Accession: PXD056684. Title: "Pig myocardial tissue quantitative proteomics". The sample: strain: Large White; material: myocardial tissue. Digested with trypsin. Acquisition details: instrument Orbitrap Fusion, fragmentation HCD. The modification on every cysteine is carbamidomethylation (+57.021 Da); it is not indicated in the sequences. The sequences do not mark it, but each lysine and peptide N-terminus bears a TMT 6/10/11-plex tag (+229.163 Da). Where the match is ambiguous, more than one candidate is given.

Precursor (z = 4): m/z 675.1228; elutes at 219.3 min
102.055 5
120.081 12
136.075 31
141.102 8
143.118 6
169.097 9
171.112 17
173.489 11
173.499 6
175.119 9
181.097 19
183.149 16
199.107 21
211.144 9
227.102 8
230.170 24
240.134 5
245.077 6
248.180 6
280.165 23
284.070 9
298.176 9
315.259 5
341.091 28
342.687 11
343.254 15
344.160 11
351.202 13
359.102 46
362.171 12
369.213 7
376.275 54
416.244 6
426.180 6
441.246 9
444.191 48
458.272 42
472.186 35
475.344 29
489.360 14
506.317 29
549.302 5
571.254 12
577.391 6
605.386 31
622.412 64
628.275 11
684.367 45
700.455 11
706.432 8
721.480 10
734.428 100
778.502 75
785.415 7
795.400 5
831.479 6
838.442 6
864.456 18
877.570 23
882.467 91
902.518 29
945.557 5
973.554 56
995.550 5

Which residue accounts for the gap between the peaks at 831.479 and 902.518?
The gap comes to 71.039. The residue that fits is alanine (A), residue mass 71.037.

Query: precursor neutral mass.
2696.462 Da. Working: subtract the proton mass 1.00728 from the m/z, then multiply by 4.

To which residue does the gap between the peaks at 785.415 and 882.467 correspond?
Delta = 97.052; match: proline (P) (residue mass 97.053).

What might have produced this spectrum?
  LYVEPAAPLSAPTYIPTPEPVSR	99%

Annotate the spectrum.
102.06 [immonium E], 136.08 [immonium Y], 141.10 [int(PA-CO)], 169.10 [int(PA)], 171.11 [int(PT-CO)], 175.12 [y1], 181.10 [int(PT-H2O)], 183.15 [int(PL-CO)], 199.11 [int(PT)], 211.14 [int(PL)], 227.10 [int(EP)], 230.17 [tag ion], 240.13 [int(PAA)], 280.17 [int(PLS-H2O)], 298.18 [int(PLS)], 315.26 [a1], 342.69 [y6(2+)], 343.25 [b1], 344.16 [int(PTY-H2O)], 362.17 [int(PTY)], 369.21 [int(APLS)], 441.25 [y4-NH3], 458.27 [y4], 506.32 [b2], 577.39 [a3], 605.39 [b3], 684.37 [y6], 706.43 [a4], 734.43 [b4], 785.42 [y7], 831.48 [b5], 864.46 [y8-H2O], 882.47 [y8], 902.52 [b6], 945.56 [a7], 973.55 [b7], 995.55 [y9]

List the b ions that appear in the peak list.
b1, b2, b3, b4, b5, b6 and b7.

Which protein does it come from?
Titin (A0A8D0P1X1), residues 1334 to 1356; the same sequence is also encoded elsewhere (other genes: 31).